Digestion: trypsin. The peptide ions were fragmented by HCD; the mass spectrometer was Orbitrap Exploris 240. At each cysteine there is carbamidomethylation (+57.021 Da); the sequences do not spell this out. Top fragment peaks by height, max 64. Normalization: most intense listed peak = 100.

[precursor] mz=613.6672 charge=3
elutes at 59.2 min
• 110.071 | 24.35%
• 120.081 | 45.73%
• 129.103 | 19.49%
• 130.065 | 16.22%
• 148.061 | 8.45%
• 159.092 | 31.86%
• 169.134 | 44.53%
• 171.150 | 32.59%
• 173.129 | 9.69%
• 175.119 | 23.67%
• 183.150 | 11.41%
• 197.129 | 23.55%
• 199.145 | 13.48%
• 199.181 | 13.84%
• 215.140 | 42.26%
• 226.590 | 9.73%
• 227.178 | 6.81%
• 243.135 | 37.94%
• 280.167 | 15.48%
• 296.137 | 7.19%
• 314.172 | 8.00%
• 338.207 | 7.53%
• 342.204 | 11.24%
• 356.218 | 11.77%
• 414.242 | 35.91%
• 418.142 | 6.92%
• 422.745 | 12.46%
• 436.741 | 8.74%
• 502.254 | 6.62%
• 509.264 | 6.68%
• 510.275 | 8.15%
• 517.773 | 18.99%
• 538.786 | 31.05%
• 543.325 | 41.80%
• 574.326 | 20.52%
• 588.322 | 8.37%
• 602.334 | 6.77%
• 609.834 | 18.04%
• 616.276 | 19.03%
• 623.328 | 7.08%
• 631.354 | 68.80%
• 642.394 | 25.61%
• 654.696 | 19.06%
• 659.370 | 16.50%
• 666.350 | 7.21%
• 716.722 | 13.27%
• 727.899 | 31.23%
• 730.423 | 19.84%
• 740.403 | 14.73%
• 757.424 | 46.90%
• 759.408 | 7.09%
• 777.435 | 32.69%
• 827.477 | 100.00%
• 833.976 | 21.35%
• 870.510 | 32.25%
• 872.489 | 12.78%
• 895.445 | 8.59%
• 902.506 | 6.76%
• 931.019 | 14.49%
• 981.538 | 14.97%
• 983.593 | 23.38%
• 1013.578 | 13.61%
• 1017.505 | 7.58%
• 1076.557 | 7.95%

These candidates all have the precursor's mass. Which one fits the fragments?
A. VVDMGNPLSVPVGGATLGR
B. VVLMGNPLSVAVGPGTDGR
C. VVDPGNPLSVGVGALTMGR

Candidate A.

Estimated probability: 99%
Fragment matches:
y9: 827.48
y7: 631.35
y9^2: 414.24
a2: 171.15
y1: 175.12
y8: 730.42
b6: 616.28
y11: 1013.58
b2: 199.15
b9-H2O: 895.45
b3: 314.17
internal DMGN: 418.14